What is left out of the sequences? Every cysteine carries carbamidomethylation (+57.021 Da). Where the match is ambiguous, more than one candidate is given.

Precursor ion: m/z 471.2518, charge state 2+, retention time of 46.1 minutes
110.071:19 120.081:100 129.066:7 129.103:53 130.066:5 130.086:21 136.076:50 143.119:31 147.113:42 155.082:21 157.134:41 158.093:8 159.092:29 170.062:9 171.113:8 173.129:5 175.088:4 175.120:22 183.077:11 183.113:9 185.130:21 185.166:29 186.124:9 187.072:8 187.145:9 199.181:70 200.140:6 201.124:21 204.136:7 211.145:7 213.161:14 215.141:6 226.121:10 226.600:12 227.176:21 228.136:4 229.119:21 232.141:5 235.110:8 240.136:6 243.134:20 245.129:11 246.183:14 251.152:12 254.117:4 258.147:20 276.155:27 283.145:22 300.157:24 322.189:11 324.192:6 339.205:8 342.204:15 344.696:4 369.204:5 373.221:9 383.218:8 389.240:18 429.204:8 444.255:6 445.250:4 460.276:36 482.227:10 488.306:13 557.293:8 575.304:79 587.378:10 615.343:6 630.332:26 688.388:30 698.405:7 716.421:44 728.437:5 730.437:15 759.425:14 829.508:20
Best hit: (-17.03)-QAALDALEK
Confidence: very high
Also possible: none in contention
Modified residues: cyclisation to pyroglutamate on the N-terminus
Error: +2.6 ppm
Matched intensity: 32%
Cleavages seen: 7 of 8
Identified fragments:
y1-H2O	129.103
y1-NH3	130.086
y1	147.113
a2	155.082
b2	183.077
a3	226.121
b3	254.117
y2-H2O	258.147
y2	276.155
int. ALD	300.157
y6^2	344.696
y3	389.240
y4	460.276
b5	482.227
y5-H2O	557.293
y5	575.304
y6	688.388
y7	759.425

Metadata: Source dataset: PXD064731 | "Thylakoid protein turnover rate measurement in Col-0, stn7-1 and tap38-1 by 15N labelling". Species: Arabidopsis thaliana. The sample: strain: Col-0; genotype: wild type; treatment: 15N metabolic labelling. The peptides result from digestion with trypsin. Fragment spectra were generated by HCD and measured on Orbitrap Exploris 240.